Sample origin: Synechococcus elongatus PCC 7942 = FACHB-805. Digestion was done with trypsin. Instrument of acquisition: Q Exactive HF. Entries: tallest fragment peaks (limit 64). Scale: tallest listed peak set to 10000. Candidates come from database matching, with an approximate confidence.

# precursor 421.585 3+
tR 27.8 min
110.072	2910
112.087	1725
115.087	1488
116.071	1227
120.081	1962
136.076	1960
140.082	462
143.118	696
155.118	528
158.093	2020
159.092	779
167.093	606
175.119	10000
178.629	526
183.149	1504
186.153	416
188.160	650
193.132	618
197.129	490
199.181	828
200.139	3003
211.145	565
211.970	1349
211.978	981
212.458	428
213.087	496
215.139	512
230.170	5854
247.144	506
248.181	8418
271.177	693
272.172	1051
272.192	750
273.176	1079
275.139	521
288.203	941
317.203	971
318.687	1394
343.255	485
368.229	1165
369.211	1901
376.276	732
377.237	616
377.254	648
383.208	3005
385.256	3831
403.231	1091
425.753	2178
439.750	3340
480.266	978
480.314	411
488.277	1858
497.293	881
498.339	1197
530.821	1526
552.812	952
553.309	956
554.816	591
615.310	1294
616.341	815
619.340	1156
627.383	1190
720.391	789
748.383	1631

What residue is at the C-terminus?
That is arginine (R).

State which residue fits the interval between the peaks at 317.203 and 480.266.
The gap is 163.063, which matches tyrosine (Y), residue mass 163.063.

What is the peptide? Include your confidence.
- [TMT6plex]-SYRELPIR: 99%

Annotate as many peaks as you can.
imm R-NH3	112.087
imm Y	136.076
y(1)-NH3	158.093
y(1)	175.119
y(3)++	193.132
tag ion	230.170
y(2)-NH3	271.177
y(2)	288.203
b(1)	317.203
b(3)++	318.687
y(3)-NH3	368.229
b(4)++	383.208
y(3)	385.256
b(5)++	439.750
b(2)	480.266
b(6)++	488.277
y(4)	498.339
b(3)-NH3	619.340
y(5)	627.383
b(4)-NH3	748.383

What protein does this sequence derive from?
Threonine--tRNA ligase (thrS, Q31JY3), residues 309 to 316 (other genes whose proteins hold it: 1).

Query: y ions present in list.
y1, y2, y3, y4 and y5.